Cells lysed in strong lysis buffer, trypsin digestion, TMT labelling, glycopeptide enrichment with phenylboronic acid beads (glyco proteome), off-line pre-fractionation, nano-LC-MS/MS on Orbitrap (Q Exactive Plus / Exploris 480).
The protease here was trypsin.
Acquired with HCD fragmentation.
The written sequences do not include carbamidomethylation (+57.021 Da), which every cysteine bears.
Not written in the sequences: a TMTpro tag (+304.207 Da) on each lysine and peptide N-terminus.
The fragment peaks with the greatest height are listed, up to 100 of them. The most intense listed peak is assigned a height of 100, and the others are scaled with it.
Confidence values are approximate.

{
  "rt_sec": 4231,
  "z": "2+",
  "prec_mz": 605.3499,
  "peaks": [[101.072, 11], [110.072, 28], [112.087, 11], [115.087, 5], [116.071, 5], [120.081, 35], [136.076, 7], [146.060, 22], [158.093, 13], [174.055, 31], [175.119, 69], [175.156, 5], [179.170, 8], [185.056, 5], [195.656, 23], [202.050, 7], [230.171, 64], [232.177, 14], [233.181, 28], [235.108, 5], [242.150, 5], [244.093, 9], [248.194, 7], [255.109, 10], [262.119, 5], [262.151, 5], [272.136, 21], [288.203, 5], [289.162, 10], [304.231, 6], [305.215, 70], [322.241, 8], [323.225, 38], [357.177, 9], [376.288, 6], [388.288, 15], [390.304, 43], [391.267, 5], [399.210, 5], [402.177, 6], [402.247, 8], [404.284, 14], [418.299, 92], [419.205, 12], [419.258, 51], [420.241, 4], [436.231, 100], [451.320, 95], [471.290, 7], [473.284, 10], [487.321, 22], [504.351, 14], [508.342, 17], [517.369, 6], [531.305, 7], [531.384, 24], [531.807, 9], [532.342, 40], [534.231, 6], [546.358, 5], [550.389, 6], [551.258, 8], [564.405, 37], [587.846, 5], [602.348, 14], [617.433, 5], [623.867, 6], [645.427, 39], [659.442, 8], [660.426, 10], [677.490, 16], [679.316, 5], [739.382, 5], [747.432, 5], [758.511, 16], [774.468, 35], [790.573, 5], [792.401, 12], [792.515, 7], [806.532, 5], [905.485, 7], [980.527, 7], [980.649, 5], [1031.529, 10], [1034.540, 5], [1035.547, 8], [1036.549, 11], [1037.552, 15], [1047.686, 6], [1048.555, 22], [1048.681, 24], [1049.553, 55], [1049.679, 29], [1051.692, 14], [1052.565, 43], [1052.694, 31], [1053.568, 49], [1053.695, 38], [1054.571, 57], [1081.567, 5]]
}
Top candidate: LLQDFNR - secure, 99%
Mass error: +1.2 ppm | Bond coverage: 6 of 6 | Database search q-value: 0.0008 | Protein match: DNA-dependent protein kinase catalytic subunit (PRKDC, P78527) | Location: 2836-2842 | Organism: Homo sapiens | Measured neutral mass: 1208.685 Da | Order not fixed by the main ion series: none
Explained peaks:
y1 175.119
y2 289.162
y3 436.231
y4 551.258
y5 679.316
y6 792.401
b1 418.299
b2 531.384
b3 659.442
b4 774.468
y1-NH3 158.093
y2-NH3 272.136
y3-NH3 419.205
y4-NH3 534.231
a1 390.304
int. LQD 357.177
imm(Q) 101.072
imm(R-NH3) 112.087
imm(F) 120.081
cleaved tag 305.215